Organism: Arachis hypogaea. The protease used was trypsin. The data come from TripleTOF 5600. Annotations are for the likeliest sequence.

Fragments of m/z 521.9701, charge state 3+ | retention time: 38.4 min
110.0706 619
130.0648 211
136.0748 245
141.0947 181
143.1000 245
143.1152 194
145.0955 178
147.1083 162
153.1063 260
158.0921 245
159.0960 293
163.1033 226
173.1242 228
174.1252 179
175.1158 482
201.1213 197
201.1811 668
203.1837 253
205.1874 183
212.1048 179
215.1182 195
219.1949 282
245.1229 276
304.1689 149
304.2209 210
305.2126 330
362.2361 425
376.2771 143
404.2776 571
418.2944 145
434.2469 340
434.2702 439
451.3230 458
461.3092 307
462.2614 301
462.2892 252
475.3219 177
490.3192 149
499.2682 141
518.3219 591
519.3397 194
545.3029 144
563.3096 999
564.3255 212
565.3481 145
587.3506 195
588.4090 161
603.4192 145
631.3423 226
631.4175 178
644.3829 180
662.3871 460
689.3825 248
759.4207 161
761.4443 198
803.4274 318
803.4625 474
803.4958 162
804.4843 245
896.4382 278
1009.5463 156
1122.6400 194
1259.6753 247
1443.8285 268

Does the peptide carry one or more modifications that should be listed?
Yes, report an iTRAQ 8-plex tag on the N-terminus.

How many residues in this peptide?
The peptide has 13 residues.

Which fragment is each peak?
y1 +R = 175.1158, y4 +SLS = 462.2614, y5 +T = 563.3096, y6 +V = 662.3871, y7 +V = 761.4443, b1 +(+304.21)-V = 404.2776, b2 +G = 461.3092, b3 +G = 518.3219, b4 +L = 631.4175, b6 +GD = 803.4625, y1-NH3 = 158.0921, y2-NH3 = 245.1229, y5-H2O = 545.3029, y6-H2O = 644.3829, a1 = 376.2771, a3 = 490.3192, cleaved tag = 305.2126

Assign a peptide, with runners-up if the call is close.
(+304.21)-VGGLGDVVTSLSR
Match confidence: confident